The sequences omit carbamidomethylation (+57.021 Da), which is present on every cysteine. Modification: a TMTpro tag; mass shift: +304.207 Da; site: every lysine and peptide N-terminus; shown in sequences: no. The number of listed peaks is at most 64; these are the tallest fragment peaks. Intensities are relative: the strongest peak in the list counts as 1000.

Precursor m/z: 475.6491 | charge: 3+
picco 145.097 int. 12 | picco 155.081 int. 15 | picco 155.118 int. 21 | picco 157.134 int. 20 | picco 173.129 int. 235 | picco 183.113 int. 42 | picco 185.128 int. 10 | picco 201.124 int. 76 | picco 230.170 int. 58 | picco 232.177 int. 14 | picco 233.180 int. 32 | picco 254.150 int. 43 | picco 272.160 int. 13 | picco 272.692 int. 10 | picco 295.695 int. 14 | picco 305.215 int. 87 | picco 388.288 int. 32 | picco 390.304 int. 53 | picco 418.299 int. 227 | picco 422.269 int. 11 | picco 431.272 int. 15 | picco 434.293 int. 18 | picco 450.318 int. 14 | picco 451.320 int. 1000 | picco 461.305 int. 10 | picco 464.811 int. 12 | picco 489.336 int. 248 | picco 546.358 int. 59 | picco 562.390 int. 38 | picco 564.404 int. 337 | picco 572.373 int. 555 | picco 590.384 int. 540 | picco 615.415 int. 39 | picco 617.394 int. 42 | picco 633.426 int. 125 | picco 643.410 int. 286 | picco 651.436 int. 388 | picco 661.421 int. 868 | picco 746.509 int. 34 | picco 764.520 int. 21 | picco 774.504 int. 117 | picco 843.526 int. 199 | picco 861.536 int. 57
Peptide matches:
1) LATALSLK, probability 0.99
Elemental formula: C53[13C]14H119N11[15N]4O17
Error: -0.3 ppm
Backbone bonds with an ion: 7 of 7
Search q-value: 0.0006
Taxon: Python bivittatus
Fragment matches: 157.134 = internal AL-CO, 173.129 = internal LS-CO, 183.113 = internal LS-H2O, 185.128 = internal AL, 201.124 = internal LS, 254.150 = internal ALS-H2O, 272.160 = internal ALS, 305.215 = intact tag, 390.304 = a1, 418.299 = b1, 434.293 = y1-NH3, 451.320 = y1, 489.336 = b2, 562.390 = a3, 564.404 = y2, 572.373 = b3-H2O, 590.384 = b3, 633.426 = y3-H2O, 643.410 = b4-H2O, 651.436 = y3, 661.421 = b4, 746.509 = y4-H2O, 764.520 = y4, 774.504 = b5, 843.526 = b6-H2O, 861.536 = b6

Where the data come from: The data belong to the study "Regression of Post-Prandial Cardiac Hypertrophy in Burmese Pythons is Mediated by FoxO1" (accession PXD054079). In terms of species, the sample is from Python bivittatus. Recorded for this sample: material: heart ventricle tissue; mixed: pooled feeding timepoints (TMT multiplex). Digest: trypsin. The experiment used Q Exactive HF-X as its mass spectrometer. Processing: isotope clusters collapsed and converted to charge 1; other peaks left as measured.